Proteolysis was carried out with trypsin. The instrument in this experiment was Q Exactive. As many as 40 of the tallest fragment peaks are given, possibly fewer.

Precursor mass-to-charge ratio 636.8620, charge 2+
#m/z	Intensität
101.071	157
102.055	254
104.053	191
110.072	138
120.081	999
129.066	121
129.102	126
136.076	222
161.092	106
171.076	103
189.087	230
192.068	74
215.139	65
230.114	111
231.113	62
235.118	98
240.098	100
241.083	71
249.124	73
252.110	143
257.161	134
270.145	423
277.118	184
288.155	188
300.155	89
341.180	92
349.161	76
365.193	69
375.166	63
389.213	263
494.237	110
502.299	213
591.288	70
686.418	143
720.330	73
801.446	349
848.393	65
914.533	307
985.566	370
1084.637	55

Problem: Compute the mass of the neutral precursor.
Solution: 1271.709 Da. Working: subtract the proton mass 1.00728 from the m/z, then multiply by 2.

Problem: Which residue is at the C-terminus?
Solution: Residue: lysine (K).

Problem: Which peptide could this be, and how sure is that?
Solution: TSVAIDAILNQK
Certainty: 99%

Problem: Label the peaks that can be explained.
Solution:
389.21 → y3
502.30 → y4
686.42 → y6
801.45 → y7
914.53 → y8
985.57 → y9
1084.64 → y10
189.09 → b2
288.16 → b3
129.10 → y1-H2O
257.16 → y2-H2O
171.08 → b2-H2O
270.15 → b3-H2O
341.18 → b4-H2O
161.09 → a2
300.16 → int AID
101.07 → imm Q

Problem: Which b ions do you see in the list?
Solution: b2 and b3.